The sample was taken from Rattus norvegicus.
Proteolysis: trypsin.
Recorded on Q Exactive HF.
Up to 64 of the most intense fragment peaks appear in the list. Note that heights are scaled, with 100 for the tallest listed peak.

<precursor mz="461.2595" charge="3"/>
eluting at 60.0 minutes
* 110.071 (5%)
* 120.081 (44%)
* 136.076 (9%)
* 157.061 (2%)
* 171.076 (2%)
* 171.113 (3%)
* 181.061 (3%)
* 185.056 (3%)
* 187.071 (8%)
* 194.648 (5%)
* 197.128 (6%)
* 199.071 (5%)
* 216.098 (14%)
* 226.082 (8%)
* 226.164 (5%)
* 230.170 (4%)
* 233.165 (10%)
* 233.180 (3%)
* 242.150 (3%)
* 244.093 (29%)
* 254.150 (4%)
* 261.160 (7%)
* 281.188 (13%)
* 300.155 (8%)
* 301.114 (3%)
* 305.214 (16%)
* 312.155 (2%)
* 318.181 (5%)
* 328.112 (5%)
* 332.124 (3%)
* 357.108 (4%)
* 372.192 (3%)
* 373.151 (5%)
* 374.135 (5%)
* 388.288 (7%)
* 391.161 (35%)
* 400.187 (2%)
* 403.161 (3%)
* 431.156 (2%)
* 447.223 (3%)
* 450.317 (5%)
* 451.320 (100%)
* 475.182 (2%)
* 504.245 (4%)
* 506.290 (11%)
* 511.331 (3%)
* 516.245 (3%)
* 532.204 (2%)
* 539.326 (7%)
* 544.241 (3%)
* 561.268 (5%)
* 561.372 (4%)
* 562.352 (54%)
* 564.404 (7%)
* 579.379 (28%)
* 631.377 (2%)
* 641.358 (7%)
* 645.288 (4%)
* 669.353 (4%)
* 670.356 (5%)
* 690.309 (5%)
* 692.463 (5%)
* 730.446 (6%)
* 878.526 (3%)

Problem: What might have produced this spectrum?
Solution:
1. NEFLGELQK[TMTpro] 0.99

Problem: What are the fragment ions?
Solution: 120.081 is immonium F, 171.113 is internal-LG, 187.071 is internal-GE, 216.098 is a2, 226.082 is b2-18, 226.164 is y1^2+, 233.165 is internal-FL-28, 242.150 is internal-LQ, 244.093 is b2, 261.160 is internal-FL, 300.155 is internal-LGE, 305.214 is whole tag, 318.181 is internal-FLG, 373.151 is b3-18, 374.135 is b3-17, 391.161 is b3, 447.223 is internal-EFLG, 451.320 is y1, 504.245 is b4, 544.241 is b5-17, 561.268 is b5, 561.372 is y2-18, 562.352 is y2-17, 579.379 is y2, 690.309 is b6, 692.463 is y3, 878.526 is y5

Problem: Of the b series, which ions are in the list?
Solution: b2, b3, b4, b5 and b6.